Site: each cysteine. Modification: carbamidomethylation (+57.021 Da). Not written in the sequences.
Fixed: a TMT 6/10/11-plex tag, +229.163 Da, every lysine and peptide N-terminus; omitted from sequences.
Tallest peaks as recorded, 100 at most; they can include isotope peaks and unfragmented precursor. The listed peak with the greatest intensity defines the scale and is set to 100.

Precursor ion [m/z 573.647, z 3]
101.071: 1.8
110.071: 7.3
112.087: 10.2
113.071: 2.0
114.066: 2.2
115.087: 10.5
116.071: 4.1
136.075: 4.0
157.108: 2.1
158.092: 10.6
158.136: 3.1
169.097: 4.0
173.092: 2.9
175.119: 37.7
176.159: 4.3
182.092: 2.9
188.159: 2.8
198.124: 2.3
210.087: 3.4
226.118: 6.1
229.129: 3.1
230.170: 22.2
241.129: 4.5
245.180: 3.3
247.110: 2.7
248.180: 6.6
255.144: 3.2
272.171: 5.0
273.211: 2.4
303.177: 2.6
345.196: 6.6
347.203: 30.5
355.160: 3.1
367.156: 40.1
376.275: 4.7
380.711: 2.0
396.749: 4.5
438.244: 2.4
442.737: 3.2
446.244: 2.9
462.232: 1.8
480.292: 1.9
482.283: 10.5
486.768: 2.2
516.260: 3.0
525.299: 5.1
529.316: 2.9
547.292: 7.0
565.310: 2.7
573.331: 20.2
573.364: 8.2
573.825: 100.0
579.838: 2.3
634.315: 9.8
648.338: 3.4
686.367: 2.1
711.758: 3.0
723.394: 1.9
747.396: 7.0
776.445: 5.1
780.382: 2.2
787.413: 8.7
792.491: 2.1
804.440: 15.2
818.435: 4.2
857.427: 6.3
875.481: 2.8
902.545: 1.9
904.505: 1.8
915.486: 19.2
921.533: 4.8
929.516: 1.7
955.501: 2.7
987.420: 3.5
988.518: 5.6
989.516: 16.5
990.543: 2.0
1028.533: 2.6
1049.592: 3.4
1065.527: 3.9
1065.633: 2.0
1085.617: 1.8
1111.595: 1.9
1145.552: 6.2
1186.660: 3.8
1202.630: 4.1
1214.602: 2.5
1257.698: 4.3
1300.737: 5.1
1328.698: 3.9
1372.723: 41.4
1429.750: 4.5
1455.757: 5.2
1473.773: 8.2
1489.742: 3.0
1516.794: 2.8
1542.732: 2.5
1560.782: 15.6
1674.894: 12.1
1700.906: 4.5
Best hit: DTTTRPALTADTAR, very strong, 99%
Molecular formula: C68[13C]4H124N21[15N]O26; Calculated monoisotopic mass: 1717.9162 Da; Share of listed intensity explained: 40%; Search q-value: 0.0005; Protein: Choline/carnitine acyltransferase domain-containing protein (NEMVEDRAFT_v1g142311, A7T1X4); Protein positions: 41-54; Order not shown by the fragments: none
Explained peaks: 112.09 (imm R-NH3) | 157.11 (y1-H2O) | 158.09 (y1-NH3) | 169.10 (internal PA) | 173.09 (internal TA) | 175.12 (y1) | 229.13 (y2-NH3) | 230.17 (intact tag) | 345.20 (b1) | 347.20 (y3) | 442.74 (b6-NH3++) | 446.24 (b2) | 462.23 (y4) | 486.77 (b7++) | 547.29 (b3) | 634.32 (y6) | 648.34 (b4) | 747.40 (y7) | 776.45 (a5) | 787.41 (b5-NH3) | 804.44 (b5) | 818.44 (y8) | 915.49 (y9) | 955.50 (b7-NH3) | 1085.62 (b8) | 1186.66 (b9) | 1257.70 (b10) | 1372.72 (b11) | 1455.76 (b12-H2O) | 1473.77 (b12)

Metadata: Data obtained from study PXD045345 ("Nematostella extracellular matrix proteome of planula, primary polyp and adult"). This one is from Nematostella vectensis. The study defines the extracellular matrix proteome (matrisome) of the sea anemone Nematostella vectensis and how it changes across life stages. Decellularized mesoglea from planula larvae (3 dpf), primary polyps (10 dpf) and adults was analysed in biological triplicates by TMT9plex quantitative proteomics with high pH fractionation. Sample conditions: material: decellularized mesoglea (extracellular matrix). Peptides were produced with trypsin as the protease. Data were collected on Q Exactive.